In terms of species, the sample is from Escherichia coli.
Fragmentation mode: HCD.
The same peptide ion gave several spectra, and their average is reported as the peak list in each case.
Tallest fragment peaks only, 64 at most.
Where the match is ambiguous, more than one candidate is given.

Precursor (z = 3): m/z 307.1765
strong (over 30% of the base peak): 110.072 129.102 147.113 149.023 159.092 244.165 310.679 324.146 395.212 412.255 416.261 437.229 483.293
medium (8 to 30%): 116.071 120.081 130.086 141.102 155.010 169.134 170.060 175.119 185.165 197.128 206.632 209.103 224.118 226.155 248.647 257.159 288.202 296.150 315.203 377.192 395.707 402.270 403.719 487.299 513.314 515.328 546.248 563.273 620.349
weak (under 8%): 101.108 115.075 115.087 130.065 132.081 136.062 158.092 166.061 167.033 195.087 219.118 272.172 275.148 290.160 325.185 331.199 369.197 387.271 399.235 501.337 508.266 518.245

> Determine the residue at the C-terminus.
That is lysine (K).

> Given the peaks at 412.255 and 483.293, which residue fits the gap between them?
Here the gap is 71.038, a match for alanine (A) with its residue mass of 71.037.

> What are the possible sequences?
LWHAPAPK, 0.99

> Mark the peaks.
y2 at 244.17; internal WH at 324.15; imm(H) at 110.07; y6++ at 310.68; y1-H2O at 129.10; imm(W) at 159.09; y5 at 483.29; y1 at 147.11; y4 at 412.26; b3 at 437.23; y2-H2O at 226.16; y4++ at 206.63; y7++ at 403.72; y3 at 315.20; y6 at 620.35; y1-NH3 at 130.09; internal HA at 209.10; internal WH-CO at 296.15; internal HAPA at 377.19; b4 at 508.27; b3++ at 219.12; a2 at 272.17; imm(K) at 101.11

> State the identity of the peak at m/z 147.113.
m/z 147.113 is identified as y1, representing the last residue (K), charge 1+.